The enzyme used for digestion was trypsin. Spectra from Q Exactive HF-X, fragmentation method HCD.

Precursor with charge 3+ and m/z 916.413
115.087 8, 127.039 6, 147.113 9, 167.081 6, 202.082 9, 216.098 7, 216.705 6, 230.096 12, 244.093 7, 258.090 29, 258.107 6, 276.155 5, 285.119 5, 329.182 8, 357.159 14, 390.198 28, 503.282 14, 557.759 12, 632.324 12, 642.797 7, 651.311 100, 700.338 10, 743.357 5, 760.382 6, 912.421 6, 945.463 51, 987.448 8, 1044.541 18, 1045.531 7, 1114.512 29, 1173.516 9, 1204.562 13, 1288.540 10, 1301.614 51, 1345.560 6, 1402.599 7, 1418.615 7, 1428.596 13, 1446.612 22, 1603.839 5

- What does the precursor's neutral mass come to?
  2746.217 Da = 3 × (m/z − 1.00728).

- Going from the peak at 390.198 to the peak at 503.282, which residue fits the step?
  The match is leucine or isoleucine (L/I): gap 113.084, residue mass 113.084.

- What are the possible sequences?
  NSTFIHGTEGEDGTPC[Carbamidomethyl]VGQQEINEK (secure)

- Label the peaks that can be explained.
  147.113 (y1), 202.082 (b2), 216.098 (internal NE-CO), 230.096 (internal PC[Carbamidomethyl]-CO), 244.093 (internal NE), 258.090 (internal PC[Carbamidomethyl]), 258.107 (internal QE), 276.155 (y2), 285.119 (b3-H2O), 357.159 (internal PC[Carbamidomethyl]V), 390.198 (y3), 503.282 (y4), 632.324 (y5), 642.797 (y11-NH3++), 651.311 (y11++), 700.338 (b6), 743.357 (y6-NH3), 760.382 (y6), 945.463 (y8), 987.448 (b9), 1044.541 (y9), 1173.516 (b11), 1204.562 (y10), 1288.540 (b12), 1301.614 (y11), 1345.560 (b13), 1418.615 (a14), 1428.596 (b14-H2O), 1446.612 (b14)

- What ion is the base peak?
  m/z 651.311 represents y11++, namely the last 11 residues (PCVGQQEINEK), charge 2+.

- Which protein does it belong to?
  Ran protein binding protein (A0A0F7SEL9), residues 63 to 87.

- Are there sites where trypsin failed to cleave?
  None.

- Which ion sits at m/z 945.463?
  The ion y8 gives the peak at m/z 945.463; it corresponds to the last 8 residues (GQQEINEK), charge 1+.